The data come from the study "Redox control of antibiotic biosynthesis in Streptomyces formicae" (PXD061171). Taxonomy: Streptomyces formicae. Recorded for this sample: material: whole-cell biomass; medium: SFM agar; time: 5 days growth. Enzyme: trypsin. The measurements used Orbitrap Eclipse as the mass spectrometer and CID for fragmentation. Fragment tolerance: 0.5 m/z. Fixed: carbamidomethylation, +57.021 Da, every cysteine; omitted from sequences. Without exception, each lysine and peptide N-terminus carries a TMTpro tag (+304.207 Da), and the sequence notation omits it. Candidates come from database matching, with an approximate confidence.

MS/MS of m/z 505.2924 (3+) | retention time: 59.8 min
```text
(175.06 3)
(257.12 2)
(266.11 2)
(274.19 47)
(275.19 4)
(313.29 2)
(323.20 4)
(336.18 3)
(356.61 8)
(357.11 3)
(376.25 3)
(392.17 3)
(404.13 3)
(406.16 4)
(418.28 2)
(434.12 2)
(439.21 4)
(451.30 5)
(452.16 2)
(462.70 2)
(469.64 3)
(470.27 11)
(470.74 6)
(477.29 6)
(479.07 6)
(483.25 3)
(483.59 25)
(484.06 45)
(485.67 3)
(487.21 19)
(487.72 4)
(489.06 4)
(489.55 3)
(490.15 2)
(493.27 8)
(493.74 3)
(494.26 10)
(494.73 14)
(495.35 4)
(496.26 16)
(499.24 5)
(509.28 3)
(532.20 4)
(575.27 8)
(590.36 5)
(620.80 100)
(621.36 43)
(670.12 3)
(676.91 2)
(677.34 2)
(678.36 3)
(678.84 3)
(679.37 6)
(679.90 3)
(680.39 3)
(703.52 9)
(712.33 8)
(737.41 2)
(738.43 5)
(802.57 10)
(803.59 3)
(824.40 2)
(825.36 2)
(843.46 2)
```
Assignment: TALLVHADDVR
Match confidence: firm
Precursor mass error: -2.1 ppm
Intensity explained: 43%
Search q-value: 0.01
Protein: Phosphatidylinositol 3-and 4-kinase (KY5_1497c, A0A291Q4U3)
Residues: 146-156
Residues whose order the peaks leave open: T1-A2, A7-D9
Interpreted peaks:
```text
(175.06 3) = y1+
(257.12 2) = y2-NH3+
(266.11 2) = ?
(274.19 47) = y2+
(275.19 4) = ?
(313.29 2) = ?
(323.20 4) = ?
(336.18 3) = ?
(356.61 8) = ?
(357.11 3) = ?
(376.25 3) = ?
(392.17 3) = ?
(404.13 3) = ?
(406.16 4) = ?
(418.28 2) = ?
(434.12 2) = ?
(439.21 4) = ?
(451.30 5) = ?
(452.16 2) = ?
(462.70 2) = y8++
(469.64 3) = ?
(470.27 11) = b6++
(470.74 6) = ?
(477.29 6) = b2+
(479.07 6) = ?
(483.25 3) = ?
(483.59 25) = ?
(484.06 45) = ?
(485.67 3) = ?
(487.21 19) = y4-NH3+
(487.72 4) = ?
(489.06 4) = ?
(489.55 3) = ?
(490.15 2) = ?
(493.27 8) = ?
(493.74 3) = ?
(494.26 10) = ?
(494.73 14) = ?
(495.35 4) = ?
(496.26 16) = ?
(499.24 5) = ?
(509.28 3) = ?
(532.20 4) = ?
(575.27 8) = y5+
(590.36 5) = b3+
(620.80 100) = b9++
(621.36 43) = ?
(670.12 3) = ?
(676.91 2) = ?
(677.34 2) = ?
(678.36 3) = ?
(678.84 3) = ?
(679.37 6) = ?
(679.90 3) = ?
(680.39 3) = ?
(703.52 9) = b4+
(712.33 8) = y6+
(737.41 2) = ?
(738.43 5) = ?
(802.57 10) = b5+
(803.59 3) = b5+ isotope
(824.40 2) = ?
(825.36 2) = ?
(843.46 2) = ?
```